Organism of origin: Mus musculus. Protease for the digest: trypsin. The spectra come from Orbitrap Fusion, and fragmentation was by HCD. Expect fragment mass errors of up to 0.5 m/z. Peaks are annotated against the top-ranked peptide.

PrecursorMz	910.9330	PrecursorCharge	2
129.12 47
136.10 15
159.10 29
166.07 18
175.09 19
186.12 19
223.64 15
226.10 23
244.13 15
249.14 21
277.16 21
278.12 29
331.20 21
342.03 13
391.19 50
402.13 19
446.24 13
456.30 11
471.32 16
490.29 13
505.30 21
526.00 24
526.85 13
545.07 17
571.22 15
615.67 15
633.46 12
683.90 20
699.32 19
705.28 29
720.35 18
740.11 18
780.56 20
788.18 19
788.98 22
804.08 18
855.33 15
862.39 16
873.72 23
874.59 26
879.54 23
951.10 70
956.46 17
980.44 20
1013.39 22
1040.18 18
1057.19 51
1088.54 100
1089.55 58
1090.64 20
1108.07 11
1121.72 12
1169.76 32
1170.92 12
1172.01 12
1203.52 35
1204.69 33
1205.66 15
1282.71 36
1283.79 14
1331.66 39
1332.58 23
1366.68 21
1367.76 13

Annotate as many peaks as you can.
175.09 = y1 | 278.12 = y2 | 505.30 = y4 | 633.46 = y5 | 862.39 = y7 | 1088.54 = y9 | 1203.52 = y10 | 1331.66 = y11 | 277.16 = b2 | 490.29 = b4 | 249.14 = a2 | 705.28 = a6 | 391.19 = y3 or b3 | 136.10 = imm. Y | 1089.55 = y9 iso1 | 1204.69 = y10 iso1 | 1332.58 = y11 iso1

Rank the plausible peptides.
LYNVQDPETQQNLCR - 99%

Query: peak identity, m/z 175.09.
The ion y1 accounts for m/z 175.09: the last residue (R), charge 1+.

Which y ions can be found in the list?
y1, y2, y4, y5, y7, y9, y10 and y11.

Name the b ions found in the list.
b2 and b4.